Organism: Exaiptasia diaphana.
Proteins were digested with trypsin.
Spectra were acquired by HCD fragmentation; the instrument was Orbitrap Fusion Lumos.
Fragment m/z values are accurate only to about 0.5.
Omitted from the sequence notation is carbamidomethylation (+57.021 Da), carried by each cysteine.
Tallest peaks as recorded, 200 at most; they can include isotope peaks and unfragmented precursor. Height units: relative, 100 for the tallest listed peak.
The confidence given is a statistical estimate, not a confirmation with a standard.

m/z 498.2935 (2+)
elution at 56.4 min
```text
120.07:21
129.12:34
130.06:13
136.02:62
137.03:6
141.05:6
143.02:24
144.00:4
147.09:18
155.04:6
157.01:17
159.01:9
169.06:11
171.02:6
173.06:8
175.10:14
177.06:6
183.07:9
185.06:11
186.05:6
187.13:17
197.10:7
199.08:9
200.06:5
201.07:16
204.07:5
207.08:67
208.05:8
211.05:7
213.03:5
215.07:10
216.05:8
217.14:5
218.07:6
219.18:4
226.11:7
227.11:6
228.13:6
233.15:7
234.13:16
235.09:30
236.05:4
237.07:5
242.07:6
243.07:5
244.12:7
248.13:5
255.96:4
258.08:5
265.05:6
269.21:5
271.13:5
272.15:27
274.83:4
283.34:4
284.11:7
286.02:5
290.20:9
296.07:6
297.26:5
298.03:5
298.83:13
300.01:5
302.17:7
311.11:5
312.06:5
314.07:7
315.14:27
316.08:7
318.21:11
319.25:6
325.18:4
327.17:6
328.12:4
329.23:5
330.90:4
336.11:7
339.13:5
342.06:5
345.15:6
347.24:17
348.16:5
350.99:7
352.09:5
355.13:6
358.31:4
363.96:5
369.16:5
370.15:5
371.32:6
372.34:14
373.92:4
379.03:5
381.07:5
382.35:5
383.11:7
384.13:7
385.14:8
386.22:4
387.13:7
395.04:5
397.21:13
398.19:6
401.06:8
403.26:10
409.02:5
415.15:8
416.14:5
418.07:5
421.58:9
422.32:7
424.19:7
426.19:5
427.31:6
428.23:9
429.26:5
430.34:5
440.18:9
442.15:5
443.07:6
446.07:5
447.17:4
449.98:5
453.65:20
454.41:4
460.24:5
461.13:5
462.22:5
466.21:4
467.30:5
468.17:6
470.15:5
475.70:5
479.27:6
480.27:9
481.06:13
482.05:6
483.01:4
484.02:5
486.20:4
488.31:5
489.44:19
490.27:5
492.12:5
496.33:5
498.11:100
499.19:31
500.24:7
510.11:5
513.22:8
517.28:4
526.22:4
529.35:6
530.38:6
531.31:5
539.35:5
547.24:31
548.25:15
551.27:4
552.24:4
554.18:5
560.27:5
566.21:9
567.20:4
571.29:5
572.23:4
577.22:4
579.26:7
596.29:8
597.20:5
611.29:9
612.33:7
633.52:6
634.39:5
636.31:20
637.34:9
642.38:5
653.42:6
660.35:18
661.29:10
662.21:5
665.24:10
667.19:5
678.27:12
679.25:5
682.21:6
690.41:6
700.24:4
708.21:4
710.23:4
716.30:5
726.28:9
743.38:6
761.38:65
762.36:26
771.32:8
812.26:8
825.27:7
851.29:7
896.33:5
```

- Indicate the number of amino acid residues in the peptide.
  It has 9 residues.

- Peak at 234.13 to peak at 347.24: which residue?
  The step is 113.11; leucine or isoleucine (L/I) has residue mass 113.08 and matches it.

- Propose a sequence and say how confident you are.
  AYTISILSK, probability 0.99

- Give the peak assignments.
  147.09 -> y1; 234.13 -> y2; 347.24 -> y3; 460.24 -> y4; 547.24 -> y5; 660.35 -> y6; 761.38 -> y7; 235.09 -> b2; 336.11 -> b3; 129.12 -> y1-18; 642.38 -> y6-18; 207.08 -> a2; 489.44 -> precursor-18(2+); 136.02 -> Y immonium; 548.25 -> y5 13C

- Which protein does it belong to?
  Calponin-homology (CH) domain-containing protein (A0A913YPS9), residues 275 to 283.

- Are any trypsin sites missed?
  Zero missed sites.

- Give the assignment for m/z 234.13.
  The ion y2 gives the peak at m/z 234.13; it corresponds to the last 2 residues (SK), charge 1+.

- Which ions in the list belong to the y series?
  y1, y2, y3, y4, y5, y6 and y7.